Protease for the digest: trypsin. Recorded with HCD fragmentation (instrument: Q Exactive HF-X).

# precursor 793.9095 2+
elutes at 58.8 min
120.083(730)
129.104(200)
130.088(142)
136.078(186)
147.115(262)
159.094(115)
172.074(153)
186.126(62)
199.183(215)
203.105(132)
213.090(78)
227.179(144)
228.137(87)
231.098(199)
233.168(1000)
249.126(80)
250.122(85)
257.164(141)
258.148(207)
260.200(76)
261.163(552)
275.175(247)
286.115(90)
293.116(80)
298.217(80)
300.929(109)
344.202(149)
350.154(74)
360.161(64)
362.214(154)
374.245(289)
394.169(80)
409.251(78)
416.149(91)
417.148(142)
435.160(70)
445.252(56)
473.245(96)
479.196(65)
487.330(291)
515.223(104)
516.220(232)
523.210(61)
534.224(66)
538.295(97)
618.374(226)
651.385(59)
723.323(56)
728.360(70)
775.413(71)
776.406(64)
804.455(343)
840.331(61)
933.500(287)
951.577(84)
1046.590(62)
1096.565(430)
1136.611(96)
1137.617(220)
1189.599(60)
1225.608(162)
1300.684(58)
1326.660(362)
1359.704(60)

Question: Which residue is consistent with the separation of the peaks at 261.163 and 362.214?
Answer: The separation is 101.051, consistent with threonine (T) at residue mass 101.048.

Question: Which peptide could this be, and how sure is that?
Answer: LFTEYEWMLVQK - 99%

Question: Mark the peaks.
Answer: 120.083 is immonium F, 129.104 is y1-H2O, 130.088 is y1-NH3, 136.078 is immonium Y, 147.115 is y1, 159.094 is immonium W, 228.137 is VQ internal, 233.168 is a2, 249.126 is FT internal, 257.164 is y2-H2O, 258.148 is y2-NH3, 261.163 is b2, 275.175 is y2, 293.116 is EY internal, 344.202 is b3-H2O, 362.214 is b3, 374.245 is y3, 394.169 is TEY internal, 473.245 is b4-H2O, 479.196 is YEW internal, 487.330 is y4, 523.210 is TEYE internal, 618.374 is y5, 728.360 is y11-H2O^2, 804.455 is y6, 933.500 is y7, 1096.565 is y8, 1225.608 is y9, 1326.660 is y10

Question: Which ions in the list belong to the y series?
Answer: y1, y2, y3, y4, y5, y6, y7, y8, y9 and y10.

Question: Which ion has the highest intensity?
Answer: m/z 233.168 = a2; the first 2 residues (LF), charge 1+, minus CO.

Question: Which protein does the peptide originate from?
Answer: Uncharacterized protein (CKN69_01560, A0A7Z8D0K8, Carnobacterium divergens), residues 56 to 67; it is shared, with other genes numbering 1.